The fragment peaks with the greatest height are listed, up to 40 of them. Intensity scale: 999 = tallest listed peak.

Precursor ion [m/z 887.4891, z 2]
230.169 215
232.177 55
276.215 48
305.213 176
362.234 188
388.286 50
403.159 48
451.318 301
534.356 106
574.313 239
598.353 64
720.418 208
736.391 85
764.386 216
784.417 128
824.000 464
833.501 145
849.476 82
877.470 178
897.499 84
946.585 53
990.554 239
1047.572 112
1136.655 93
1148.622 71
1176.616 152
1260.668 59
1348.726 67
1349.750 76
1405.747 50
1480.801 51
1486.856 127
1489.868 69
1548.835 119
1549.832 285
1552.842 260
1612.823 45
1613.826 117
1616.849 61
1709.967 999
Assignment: (tmtpro)-GPDW(kyn)ILGEM(ox)K(tmtpro) (90%)
PTMs: a TMTpro tag on the N-terminus, oxidation to kynurenine on W4, oxidation on M9 and a TMTpro tag on K10
Formula: C67[13C]14H130N14[15N]4O23S
Cleavages seen: 8 of 9
Source protein: NADH dehydrogenase [ubiquinone] flavoprotein 1, mitochondrial (Ndufv1, Q91YT0)
Residues: 72-81
Identified fragments:
ion	m/z
y1	451.32
b3	574.31
b6	990.55
b4	764.39
y4-64	720.42
b1	362.23
b5	877.47
intact tag	305.21
b8	1176.62
y5-64	833.50
y4	784.42
b7	1047.57
y2-64	534.36
y7-64	1136.66
a4	736.39
y5	897.50
a5	849.48
a8	1148.62
y2	598.35
y6-64	946.59
int(PDW(kyn))	403.16

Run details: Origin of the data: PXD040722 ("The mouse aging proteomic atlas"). The sample originates from Mus musculus. The sample: strain: C57BL/6J; genotype: wild type; mixed in run: ages 6, 15, 24 and 30 months. Cleavage enzyme: trypsin. The mass spectrometer used for acquisition was Orbitrap Fusion Lumos.